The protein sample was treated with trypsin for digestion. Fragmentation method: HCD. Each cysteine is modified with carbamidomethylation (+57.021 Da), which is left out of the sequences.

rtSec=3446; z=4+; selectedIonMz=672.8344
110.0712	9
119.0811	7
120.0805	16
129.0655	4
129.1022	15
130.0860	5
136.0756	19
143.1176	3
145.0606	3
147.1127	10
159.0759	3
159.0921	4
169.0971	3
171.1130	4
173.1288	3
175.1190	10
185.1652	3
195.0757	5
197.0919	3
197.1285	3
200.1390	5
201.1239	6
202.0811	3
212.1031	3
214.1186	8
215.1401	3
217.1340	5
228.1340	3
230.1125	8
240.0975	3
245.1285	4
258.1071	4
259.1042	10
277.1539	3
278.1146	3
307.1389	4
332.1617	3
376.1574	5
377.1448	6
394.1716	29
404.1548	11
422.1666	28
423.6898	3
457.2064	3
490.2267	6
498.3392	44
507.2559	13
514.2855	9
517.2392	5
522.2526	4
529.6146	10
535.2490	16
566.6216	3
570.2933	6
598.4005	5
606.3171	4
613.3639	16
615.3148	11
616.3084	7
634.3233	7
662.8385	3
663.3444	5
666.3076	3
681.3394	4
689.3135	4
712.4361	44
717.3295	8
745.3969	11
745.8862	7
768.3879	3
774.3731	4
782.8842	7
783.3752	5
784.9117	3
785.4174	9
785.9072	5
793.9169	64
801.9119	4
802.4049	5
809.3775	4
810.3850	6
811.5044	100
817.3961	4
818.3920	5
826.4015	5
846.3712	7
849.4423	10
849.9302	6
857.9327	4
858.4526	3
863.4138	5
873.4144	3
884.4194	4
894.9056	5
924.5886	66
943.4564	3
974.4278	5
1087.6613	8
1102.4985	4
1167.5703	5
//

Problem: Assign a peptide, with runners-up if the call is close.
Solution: IPMDIM[Oxidation]EQQPFLSDNKPLDRER
Estimated confidence: high, 95%

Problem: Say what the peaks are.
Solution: 120.0805 is F immonium | 175.1190 is y1+ | 457.2064 is b4+ | 514.2855 is y8++ | 529.6146 is y13+++ | 570.2933 is b5+ | 606.3171 is y10-H2O++ | 615.3148 is y10++ | 663.3444 is y11-NH3++ | 717.3295 is b6+ | 745.3969 is y12++ | 768.3879 is y6-NH3+ | 784.9117 is y13-H2O++ | 785.4174 is y6+ | 793.9169 is y13++ | 846.3712 is b7+ | 849.4423 is y14-NH3++ | 943.4564 is b16-H2O++ | 974.4278 is b8+ | 1102.4985 is b9+
Likely co-fragmented peptide: SGGGYIVVDPILR (2+), giving 145.0606 is b2+ | 202.0811 is b3+ | 259.1042 is b4+ | 422.1666 is b5+ | 498.3392 is y4+ | 535.2490 is b6+ | 613.3639 is y5+ | 712.4361 is y6+ | 811.5044 is y7+ | 924.5886 is y8+